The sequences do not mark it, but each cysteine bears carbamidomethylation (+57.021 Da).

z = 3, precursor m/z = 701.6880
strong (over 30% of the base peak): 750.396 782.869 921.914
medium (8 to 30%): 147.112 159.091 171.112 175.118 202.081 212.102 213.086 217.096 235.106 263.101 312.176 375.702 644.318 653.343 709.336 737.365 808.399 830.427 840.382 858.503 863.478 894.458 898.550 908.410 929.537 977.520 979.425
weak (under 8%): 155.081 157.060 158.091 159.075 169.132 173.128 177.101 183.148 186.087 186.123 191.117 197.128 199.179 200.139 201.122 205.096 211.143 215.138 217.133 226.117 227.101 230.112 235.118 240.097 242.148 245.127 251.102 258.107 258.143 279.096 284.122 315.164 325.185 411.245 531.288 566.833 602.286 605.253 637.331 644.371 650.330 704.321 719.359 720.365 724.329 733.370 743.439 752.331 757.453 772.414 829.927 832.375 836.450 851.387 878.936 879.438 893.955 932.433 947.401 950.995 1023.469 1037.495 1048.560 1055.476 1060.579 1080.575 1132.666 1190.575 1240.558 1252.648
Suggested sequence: FPDATGYVGFANLPNQVHR
P(correct): 99%
Mods: none | Mass error: +4.2 ppm | Matched intensity: 32% | Backbone bonds with an ion: 11 of 18 | Protein: Septin (zgc:63587, A0A671TLZ5) | Protein's organism: Sparus aurata | Neutral mass: 2102.042 Da | Stretches of unproven order: F1-P2, D3-V8, N15-Q16
Matched peaks: 175.118 -> y1 +R, 312.176 -> y2 +H, 411.245 -> y3 +V, 653.343 -> y5 +NQ, 750.396 -> y6 +P, 375.702 -> y6++, 863.478 -> y7 +L, 977.520 -> y8 +N, 1048.560 -> y9 +A, 1252.648 -> y11 +GF, 245.127 -> b2 +FP, 851.387 -> b8, 908.410 -> b9 +G, 1055.476 -> b10 +F, 1240.558 -> b12 +AN, 158.091 -> y1-NH3, 733.370 -> y6-NH3, 217.133 -> a2, 212.102 -> internal ATG-H2O, 230.112 -> internal ATG, 284.122 -> internal PDA, 325.185 -> internal NLP, 605.253 -> internal PDATGY

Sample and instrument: The sample analysed here came from Sparus aurata. Sample details: material: skin mucus; treatment: hypoxia. For digestion, trypsin was used. Instrument = Q Exactive.